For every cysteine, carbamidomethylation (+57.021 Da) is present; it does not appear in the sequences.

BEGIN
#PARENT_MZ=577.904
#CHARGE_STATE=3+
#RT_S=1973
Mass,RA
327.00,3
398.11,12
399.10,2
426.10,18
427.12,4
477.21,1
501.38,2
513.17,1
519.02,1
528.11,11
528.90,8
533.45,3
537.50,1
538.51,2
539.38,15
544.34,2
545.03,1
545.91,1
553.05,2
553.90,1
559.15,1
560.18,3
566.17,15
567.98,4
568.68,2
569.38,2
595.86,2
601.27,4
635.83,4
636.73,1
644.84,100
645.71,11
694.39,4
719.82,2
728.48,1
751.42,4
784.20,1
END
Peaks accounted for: b4-H2O (426.10) | y8-H2O 2+ (528.11) | y4 (533.45) | y10-H3PO4 2+ (595.86) | y9 2+ (601.27) | y10-H2O 2+ (635.83) | y10 2+ (644.84) | y11 2+ (694.39) | y12 2+ (751.42)
Peptide: ETNVSKEDT[+79.9663]DQEEK
ID confidence: medium
Other candidates: ETNVS[+79.9663]KEDTDQEEK [very low]
Protein match: PC4 and SFRS1-interacting protein (Psip1, Q99JF8)
Residues: 114-127
Organism: Mus musculus

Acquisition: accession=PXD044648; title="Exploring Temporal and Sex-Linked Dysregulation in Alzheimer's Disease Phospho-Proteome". The sample derives from Mus musculus. Recorded for this sample: material: hippocampus; time: 9 months of age; extract: TiO2-enriched phosphopeptides. Enzymatic digestion was performed using trypsin. How were the spectra acquired? On LTQ Orbitrap Elite, using CID. MS2 resolution: low (0.5 m/z tolerance).